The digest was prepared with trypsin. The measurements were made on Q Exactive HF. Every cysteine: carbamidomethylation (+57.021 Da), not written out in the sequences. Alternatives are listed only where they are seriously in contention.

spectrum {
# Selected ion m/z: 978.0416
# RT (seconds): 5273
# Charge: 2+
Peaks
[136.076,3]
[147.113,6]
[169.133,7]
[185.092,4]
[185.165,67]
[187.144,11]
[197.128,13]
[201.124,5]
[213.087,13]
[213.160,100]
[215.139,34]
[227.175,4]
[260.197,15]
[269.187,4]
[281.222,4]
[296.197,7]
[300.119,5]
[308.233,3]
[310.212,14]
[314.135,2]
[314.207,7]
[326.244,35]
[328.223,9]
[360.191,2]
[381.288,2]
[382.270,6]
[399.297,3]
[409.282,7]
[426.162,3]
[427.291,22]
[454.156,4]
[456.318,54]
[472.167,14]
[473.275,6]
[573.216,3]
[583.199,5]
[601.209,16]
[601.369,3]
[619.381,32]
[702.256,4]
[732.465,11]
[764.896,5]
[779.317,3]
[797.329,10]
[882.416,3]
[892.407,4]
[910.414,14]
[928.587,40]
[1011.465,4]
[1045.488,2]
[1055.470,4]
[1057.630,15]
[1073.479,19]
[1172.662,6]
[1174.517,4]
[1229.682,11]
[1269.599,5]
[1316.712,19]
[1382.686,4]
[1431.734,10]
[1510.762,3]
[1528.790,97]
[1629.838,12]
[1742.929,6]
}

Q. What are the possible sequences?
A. VILTPDSGDEPVIYPVLK (high, 99%)

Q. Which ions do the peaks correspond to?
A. b2 (213.160), y14 (1528.790), a2 (185.165), y4 (456.318), y8 (928.587), b3 (326.244), internal-LT (215.139), y5 (619.381), b4 (427.291), y12 (1316.712), internal-PDSGDE (601.209), y9 (1057.630), y2 (260.197), internal-PVI (310.212), internal-PDSGD (472.167), internal-PD (213.087), internal-PV (197.128), y15 (1629.838), y11 (1229.682), internal-LT-CO (187.144), y6 (732.465), y13 (1431.734), internal-ILT (328.223), internal-PV-CO (169.133), b4-H2O (409.282), y16 (1742.929), internal-PVIY (473.275), y10 (1172.662), y1 (147.113), y14 2+ (764.896), internal-PDS (300.119), internal-PD-CO (185.092), internal-IL (227.175), a4 (399.297), imm. Y (136.076), b3-H2O (308.233), internal-YPV (360.191), internal-TPD (314.135)

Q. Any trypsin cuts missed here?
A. None present.